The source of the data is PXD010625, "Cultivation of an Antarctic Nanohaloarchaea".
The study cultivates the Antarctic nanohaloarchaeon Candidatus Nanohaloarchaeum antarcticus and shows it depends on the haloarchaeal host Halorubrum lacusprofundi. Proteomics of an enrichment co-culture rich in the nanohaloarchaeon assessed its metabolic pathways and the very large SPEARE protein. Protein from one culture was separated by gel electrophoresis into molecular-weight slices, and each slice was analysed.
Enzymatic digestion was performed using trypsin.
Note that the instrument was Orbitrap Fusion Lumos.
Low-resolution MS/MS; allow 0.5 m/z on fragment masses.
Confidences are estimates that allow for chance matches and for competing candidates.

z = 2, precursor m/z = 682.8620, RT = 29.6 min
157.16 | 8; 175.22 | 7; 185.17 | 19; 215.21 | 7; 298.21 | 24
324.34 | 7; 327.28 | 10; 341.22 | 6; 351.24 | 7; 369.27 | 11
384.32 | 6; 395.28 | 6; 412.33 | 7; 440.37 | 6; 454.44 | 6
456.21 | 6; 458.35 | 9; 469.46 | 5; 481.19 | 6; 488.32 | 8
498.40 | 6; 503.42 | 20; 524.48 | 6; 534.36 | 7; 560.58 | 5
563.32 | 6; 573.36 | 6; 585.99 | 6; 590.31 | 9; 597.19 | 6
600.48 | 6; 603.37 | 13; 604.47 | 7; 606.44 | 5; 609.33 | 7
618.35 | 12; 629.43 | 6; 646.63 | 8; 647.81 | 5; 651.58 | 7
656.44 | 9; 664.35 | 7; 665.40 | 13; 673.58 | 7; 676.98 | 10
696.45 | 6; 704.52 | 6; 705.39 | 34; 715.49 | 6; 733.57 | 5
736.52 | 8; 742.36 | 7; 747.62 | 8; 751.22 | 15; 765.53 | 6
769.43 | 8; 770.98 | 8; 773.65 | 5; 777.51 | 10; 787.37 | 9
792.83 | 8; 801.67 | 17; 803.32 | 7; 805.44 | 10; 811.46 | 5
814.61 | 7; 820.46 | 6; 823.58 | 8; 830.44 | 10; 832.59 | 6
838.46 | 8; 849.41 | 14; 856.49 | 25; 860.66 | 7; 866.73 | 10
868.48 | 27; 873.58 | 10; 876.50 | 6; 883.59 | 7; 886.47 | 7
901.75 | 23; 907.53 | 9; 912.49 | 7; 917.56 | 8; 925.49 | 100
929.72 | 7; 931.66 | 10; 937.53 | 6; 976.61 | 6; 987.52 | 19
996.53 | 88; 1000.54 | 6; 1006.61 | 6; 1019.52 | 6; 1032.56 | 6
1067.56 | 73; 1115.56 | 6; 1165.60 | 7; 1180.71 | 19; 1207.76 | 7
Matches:
  ALLAAGYSDGATVR 0.99
Mass error: -0.1 ppm
Intensity explained: 42%
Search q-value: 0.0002
Order taken from the database: A1-L2, G10-V13
Peak labels: 925.49 = y9+, 996.53 = y10+, 1067.56 = y11+, 705.39 = y7+, 868.48 = y8+, 298.21 = b3+, 503.42 = y5+, 1180.71 = y12+, 185.17 = b2+, 618.35 = y6+, 369.27 = b4+, 907.53 = y9-H2O+, 157.16 = a2+ or y1-H2O+, 175.22 = y1+, 351.24 = b4-H2O+, 412.33 = a5+, 440.37 = b5+, 341.22 = a4+, 469.46 = a6+